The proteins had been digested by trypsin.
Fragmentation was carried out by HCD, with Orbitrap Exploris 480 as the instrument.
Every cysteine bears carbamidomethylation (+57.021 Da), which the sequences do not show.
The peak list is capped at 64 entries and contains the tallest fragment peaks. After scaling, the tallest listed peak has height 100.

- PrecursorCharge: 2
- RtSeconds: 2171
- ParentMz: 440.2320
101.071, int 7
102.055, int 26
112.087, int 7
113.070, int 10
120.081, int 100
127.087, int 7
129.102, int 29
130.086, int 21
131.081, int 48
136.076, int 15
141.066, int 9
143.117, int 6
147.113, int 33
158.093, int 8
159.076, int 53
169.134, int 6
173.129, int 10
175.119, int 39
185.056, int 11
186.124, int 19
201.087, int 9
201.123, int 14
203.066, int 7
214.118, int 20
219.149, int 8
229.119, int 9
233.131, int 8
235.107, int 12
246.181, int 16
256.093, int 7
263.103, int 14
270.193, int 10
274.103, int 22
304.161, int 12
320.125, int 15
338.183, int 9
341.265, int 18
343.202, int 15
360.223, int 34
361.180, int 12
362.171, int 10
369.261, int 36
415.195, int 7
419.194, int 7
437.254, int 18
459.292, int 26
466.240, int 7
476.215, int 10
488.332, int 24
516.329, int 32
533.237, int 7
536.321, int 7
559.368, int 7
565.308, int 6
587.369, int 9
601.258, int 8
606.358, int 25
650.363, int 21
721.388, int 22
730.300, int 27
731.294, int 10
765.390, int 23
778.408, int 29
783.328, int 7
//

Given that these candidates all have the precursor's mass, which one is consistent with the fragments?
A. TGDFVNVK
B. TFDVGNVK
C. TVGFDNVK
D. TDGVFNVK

TGDFVNVK, option A.

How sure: 99%
Ion assignments: 120.081 imm. F, 129.102 y1-H2O, 130.086 y1-NH3, 131.081 a2, 141.066 b2-H2O, 147.113 y1, 159.076 b2, 186.124 internal VN-CO, 214.118 internal VN, 235.107 internal DF-CO, 246.181 y2, 256.093 b3-H2O, 263.103 internal DF, 274.103 b3, 320.125 internal GDF, 360.223 y3, 362.171 internal DFV, 419.194 internal GDFV, 459.292 y4, 476.215 internal DFVN, 606.358 y5, 721.388 y6, 778.408 y7